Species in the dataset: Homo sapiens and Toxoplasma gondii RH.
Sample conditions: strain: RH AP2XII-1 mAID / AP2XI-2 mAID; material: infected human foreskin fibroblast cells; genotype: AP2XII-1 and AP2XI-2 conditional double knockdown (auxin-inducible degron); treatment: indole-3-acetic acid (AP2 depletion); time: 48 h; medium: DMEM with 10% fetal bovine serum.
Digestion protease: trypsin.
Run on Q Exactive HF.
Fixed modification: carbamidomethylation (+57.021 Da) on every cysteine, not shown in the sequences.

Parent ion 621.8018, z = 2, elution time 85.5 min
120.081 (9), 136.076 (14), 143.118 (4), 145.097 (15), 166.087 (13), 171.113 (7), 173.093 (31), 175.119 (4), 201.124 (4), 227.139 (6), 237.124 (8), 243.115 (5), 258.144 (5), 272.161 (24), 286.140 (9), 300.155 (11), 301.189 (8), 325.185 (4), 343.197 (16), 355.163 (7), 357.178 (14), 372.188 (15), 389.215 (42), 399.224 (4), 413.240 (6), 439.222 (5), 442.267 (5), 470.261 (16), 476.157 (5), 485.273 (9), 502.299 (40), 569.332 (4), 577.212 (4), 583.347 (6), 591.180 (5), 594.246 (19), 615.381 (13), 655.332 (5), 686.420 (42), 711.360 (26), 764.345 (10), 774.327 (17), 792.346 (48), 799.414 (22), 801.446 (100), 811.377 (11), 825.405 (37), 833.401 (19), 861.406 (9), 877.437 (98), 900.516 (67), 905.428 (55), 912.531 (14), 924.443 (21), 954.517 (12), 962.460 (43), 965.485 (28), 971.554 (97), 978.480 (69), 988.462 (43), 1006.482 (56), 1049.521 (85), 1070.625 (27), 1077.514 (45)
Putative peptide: YNCRPTITAF (99%)
Error: +2.2 ppm
Explained intensity: 41%
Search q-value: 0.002
Precursor neutral mass: 1241.589 Da
Specificity: one end was not made by the enzyme
Fragment matches: imm(F) (120.081); imm(Y) (136.076); y1 (166.087); y2 (237.124); internal PTIT (413.240); b4-NH3 (577.212); b4 (594.246); b6-H2O (774.327); b6 (792.346); a7 (877.437); b7 (905.428); y8 (965.485); a8 (978.480); b8-H2O (988.462); b8 (1006.482); a9 (1049.521); b9 (1077.514)